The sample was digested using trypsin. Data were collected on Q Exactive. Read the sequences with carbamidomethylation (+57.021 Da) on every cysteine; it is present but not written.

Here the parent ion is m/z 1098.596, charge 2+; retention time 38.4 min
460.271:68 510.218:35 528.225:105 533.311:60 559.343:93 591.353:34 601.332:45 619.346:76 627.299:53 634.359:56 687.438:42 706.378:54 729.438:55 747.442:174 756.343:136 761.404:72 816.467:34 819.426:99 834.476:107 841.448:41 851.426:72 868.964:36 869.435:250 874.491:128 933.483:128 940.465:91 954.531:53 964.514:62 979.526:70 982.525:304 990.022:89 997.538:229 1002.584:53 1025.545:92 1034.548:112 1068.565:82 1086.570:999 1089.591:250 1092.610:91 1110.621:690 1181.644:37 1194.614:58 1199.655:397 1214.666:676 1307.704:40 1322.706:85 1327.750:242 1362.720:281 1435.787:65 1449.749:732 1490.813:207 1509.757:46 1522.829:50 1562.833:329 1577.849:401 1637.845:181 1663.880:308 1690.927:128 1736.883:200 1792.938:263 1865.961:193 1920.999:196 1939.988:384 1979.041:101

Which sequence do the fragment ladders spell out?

Precursor (2+) at m/z 1098.596: neutral mass 2195.177 Da.

y ladder from the C-terminus, baseline water + proton = 19.018:
y(n) 559.343: +540.325 = an unresolved gap
y(n) 761.404: +202.061 = a gap that could be A + M, or D + S
y(n) 874.491: +113.087 = L/I
y(n) 1086.570: +212.079 = a gap that could be D + P
y(n) 1199.655: +113.085 = L/I
y(n) 1362.720: +163.065 = Y
y(n) 1449.749: +87.029 = S
y(n) 1562.833: +113.084 = L/I
y(n) 1663.880: +101.047 = T
y(n) 1792.938: +129.058 = E
y(n) 1939.988: +147.050 = F
Subtracting the last y ion from MH+: 256.20 = maybe K + K

The b series goes from the N-terminus, and its starting value is a proton (1.007):
b(n) 533.311: +532.304 = an unresolved gap
b(n) 634.359: +101.048 = T
b(n) 747.442: +113.083 = L/I
b(n) 834.476: +87.034 = S
b(n) 997.538: +163.062 = Y
b(n) 1110.621: +113.083 = L/I
b(n) 1322.706: +212.085 = a gap that could be D + P
b(n) 1435.787: +113.081 = L/I
b(n) 1522.829: +87.042 = S
b(n) 1637.845: +115.016 = D
b(n) 1865.961: +228.116 = a gap that could be D + L/I, or E + V
b(n) 1979.041: +113.080 = L/I
From the final b ion to the whole peptide (MH+ minus water): 199.13 = a gap that could be A + K

So far the sequence reads [256.20]FETLSYL[212.085]LSD[228.116]L[199.13], with masses in place of the unread parts. Any L could be I.

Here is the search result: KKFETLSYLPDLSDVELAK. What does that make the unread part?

KK accounts for the 256.20 gap (calc. 256.190).
PD accounts for the 212.085 gap (calc. 212.080).
VE accounts for the 228.116 gap (calc. 228.111).
AK accounts for the 199.13 gap (calc. 199.132).
The peptide's calculated mass is 2195.173 Da.

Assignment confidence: secure
Explained peaks:
559.343,y5
761.404,y7
874.491,y8
1086.570,y10
1199.655,y11
1362.720,y12
1449.749,y13
1562.833,y14
1663.880,y15
1792.938,y16
1939.988,y17
1034.548,y18(2+)
533.311,b4
634.359,b5
747.442,b6
834.476,b7
997.538,b8
1110.621,b9
1322.706,b11
1435.787,b12
1522.829,b13
1637.845,b14
819.426,b14(2+)
868.964,b15(2+)
1865.961,b16
933.483,b16(2+)
1979.041,b17
990.022,b17(2+)
1025.545,b18(2+)
1068.565,y10-18
1181.644,y11-18
729.438,b6-18
816.467,b7-18
979.526,b8-18
1092.610,b9-18
1089.591,precursor-18(2+)
627.299,PDLSDV internal